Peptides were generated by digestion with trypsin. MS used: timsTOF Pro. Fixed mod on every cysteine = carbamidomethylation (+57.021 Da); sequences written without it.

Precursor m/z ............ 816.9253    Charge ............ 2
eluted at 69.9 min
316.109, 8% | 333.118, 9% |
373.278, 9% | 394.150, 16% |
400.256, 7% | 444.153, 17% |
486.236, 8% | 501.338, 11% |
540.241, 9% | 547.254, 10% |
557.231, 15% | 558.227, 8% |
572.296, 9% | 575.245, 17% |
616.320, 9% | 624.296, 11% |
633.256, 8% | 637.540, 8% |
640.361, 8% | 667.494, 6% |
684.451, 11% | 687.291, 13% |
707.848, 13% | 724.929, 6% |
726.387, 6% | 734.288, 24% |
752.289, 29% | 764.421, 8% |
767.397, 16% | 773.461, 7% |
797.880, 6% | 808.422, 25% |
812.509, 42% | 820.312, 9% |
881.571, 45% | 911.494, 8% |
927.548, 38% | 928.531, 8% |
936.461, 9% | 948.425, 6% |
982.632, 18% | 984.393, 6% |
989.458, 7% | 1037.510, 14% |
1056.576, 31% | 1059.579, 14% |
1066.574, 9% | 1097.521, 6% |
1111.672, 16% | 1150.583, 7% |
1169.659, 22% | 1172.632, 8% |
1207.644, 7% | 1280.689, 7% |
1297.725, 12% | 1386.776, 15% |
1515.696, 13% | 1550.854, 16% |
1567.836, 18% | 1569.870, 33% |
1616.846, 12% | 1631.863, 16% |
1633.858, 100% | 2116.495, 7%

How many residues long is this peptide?
Peptide length = 15 residues.

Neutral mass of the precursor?
1631.836 Da, the result of (m/z minus 1.00728) times 2.

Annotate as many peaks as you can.
881.571 [y9] | 752.289 [b6] | 808.422 [precursor-NH3²⁺] | 734.288 [b6-H2O] | 982.632 [y10] | 767.397 [y14²⁺] | 394.150 [b3] | 1386.776 [y13] | 373.278 [y3] | 948.425 [b8]

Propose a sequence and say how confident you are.
VM[+15.9949]M[+15.9949]EQTPVGALALLK - 0.98

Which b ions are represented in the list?
b3, b6 and b8.

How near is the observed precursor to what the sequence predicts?
The calculated m/z comes out at 816.9386, for an error of -16.3 ppm.